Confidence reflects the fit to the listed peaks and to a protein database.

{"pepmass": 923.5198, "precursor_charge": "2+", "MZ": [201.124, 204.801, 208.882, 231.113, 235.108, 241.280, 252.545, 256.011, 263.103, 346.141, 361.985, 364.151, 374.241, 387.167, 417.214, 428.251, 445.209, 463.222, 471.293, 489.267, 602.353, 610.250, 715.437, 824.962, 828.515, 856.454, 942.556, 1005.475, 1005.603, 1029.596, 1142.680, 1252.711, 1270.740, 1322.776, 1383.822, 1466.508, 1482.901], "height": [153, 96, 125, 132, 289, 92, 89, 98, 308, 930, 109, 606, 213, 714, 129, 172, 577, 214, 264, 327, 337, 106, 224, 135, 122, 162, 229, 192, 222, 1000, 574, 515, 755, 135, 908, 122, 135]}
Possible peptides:
  DFTVIQLSNLILDNIK (secure)
Calculated mass: 1845.0248 Da | Share of listed intensity explained: 70% | Bonds covered: 12 of 15 | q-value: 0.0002 | From protein: Protein ECM30 (ECM30, Q06673) | Residues: 587-602 | Observed mass: 1845.025 Da
Fragment assignments: 1029.60 is y9+, 346.14 is b3-H2O+, 1383.82 is y12+, 1270.74 is y11+, 364.15 is b3+, 445.21 is b4-H2O+, 1142.68 is y10+, 602.35 is y5+, 489.27 is y4+, 263.10 is b2+, 235.11 is a2+, 942.56 is y8+, 715.44 is y6+, 463.22 is b4+, 374.24 is y3+, 428.25 is int(LSNL), 201.12 is int(TV), 1482.90 is y13+, 828.52 is y7+

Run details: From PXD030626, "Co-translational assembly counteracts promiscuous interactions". The biological material was derived from Saccharomyces cerevisiae. The sample: material: affinity pull-down eluate. The protein sample was treated with trypsin for digestion. Measured on Orbitrap Fusion Lumos. Processing: isotope clusters collapsed and converted to charge 1; other peaks left as measured.